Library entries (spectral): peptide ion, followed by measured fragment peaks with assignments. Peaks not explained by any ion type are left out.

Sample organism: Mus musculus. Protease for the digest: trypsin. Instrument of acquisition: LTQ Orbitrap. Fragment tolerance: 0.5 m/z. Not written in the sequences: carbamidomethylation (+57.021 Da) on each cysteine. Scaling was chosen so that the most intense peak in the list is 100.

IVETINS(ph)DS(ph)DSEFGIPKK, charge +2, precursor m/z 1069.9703
```
[1021.15]=100 prec-H3PO4++
[1669.52]=10 b15-H3PO4
[1767.44]=7 b15
[899.51]=5 y15++
[905.56]=5 y8
[372.30]=5 y3
[1749.50]=4 b15-H2O
[1670.57]=4 b15-H3PO4 M+1
[1187.49]=3 y10
[1583.51]=3 y13
[689.54]=3 y6
[850.65]=3 y15-H3PO4++
[1768.50]=3 b15 M+1
[952.48]=2 b8
[1750.48]=2 b15-H2O M+1
[1234.31]=2 b10
[1485.42]=2 y13-H3PO4
[1136.34]=2 b10-H3PO4
[542.44]=2 y5
[854.40]=1 b8-H3PO4
[906.46]=1 y8 M+1
```
Estimated probability: 95%

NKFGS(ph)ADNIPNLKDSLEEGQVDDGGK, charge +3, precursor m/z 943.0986
```
[910.68]=100 prec-H3PO4+++
[901.30]=24 y17++
[904.62]=19 y9
[905.34]=14 y25+++
[1244.44]=13 y24-H3PO4++
[1027.44]=6 b9
[1107.84]=5 y21++
[913.78]=4 b17-H3PO4++
[1170.60]=4 y23-H3PO4++
[1014.46]=4 y19++
[1235.14]=4 b23-H3PO4++
[929.47]=4 b9-H3PO4
[1226.78]=3 b22++
[797.97]=3 b14++
[775.46]=3 y8
[1033.53]=2 y10
[1177.89]=2 b22-H3PO4++
[702.36]=2 b7-H3PO4
[930.65]=2 b9-H3PO4 M+1
```
Estimated probability: 99%

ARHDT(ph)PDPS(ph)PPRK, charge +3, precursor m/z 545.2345
```
[512.75]=100 prec-H3PO4+++
[381.38]=51 y6++
[873.38]=39 b7
[332.17]=21 y6-H3PO4++
[520.20]=17 b9-H3PO4++
[497.40]=10 y4
[874.40]=9 b7 M+1
[487.14]=9 y8++
[563.37]=7 b5-H3PO4
[761.32]=6 y6
[372.34]=3 y6-H2O++
[775.41]=3 b7-H3PO4
[663.53]=3 y6-H3PO4
[388.53]=3 b7-H3PO4++
[661.29]=3 b5
[564.37]=2 b5-H3PO4 M+1
[762.38]=2 y6 M+1
```
Estimated probability: 99%